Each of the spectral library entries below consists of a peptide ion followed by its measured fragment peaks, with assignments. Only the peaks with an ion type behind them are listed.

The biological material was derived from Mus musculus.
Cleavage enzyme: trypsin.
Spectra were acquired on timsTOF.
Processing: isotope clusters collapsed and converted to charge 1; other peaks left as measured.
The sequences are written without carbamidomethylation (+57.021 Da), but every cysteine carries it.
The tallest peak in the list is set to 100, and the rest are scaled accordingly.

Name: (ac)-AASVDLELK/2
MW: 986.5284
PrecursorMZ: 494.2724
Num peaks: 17
72.082 30 Imm-V
84.045 6 Imm-E-H2O
84.082 10 Imm-K-NH3
86.061 2 a1
86.097 100 Imm-L/I
88.040 2 Imm-D
102.056 5 Imm-E
114.056 2 b1
129.103 10 y1-H2O
130.087 3 y1-NH3
147.113 6 y1
185.093 4 b2
254.115 2 b3-H2O
260.197 2 y2
358.163 1 internal DLE
617.355 3 y5
803.455 2 y7
Probability correct: 0.99